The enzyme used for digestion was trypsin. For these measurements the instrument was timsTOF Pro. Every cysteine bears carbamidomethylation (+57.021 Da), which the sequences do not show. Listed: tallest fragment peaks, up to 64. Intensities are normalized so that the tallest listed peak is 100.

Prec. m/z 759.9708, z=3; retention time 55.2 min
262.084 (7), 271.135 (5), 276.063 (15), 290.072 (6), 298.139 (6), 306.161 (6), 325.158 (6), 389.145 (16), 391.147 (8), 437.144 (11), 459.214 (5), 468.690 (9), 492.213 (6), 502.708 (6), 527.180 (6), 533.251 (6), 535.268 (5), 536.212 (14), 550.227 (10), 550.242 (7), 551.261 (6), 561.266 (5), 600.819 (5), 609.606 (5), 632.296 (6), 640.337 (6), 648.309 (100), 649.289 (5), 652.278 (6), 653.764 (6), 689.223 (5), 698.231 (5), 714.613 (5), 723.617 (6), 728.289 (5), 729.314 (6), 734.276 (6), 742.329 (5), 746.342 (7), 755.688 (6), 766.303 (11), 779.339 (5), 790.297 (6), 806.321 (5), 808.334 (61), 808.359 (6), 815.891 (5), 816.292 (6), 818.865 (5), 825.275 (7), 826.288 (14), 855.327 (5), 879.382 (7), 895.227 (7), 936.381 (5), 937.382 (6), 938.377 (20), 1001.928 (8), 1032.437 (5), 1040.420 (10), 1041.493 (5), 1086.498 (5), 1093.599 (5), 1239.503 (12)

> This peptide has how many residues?
It has 19 residues.

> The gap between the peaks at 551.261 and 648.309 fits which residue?
They sit 97.048 apart, and that matches proline (P) (residue mass 97.053).

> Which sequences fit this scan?
DCIFCELTDSTQCPGTSMR
Certainty: 99%
Other possibilities: none in contention

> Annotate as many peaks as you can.
648.31: y6
808.33: y7
938.38: b7
389.15: b3
276.06: b2
536.21: b4
1239.50: y11
437.14: internal FCE
550.23: internal IFCE
1001.93: y17++
825.28: b6
551.26: y5
306.16: y2
533.25: y5-H2O
936.38: y16-H2O++

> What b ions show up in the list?
b2, b3, b4, b6 and b7.

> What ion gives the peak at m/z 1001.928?
That peak, m/z 1001.928, is y17++: the last 17 residues (IFCELTDSTQCPGTSMR), charge 2+.

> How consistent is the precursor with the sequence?
The expected m/z is 759.9796, making the error -11.6 ppm.

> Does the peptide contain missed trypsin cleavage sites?
No, none.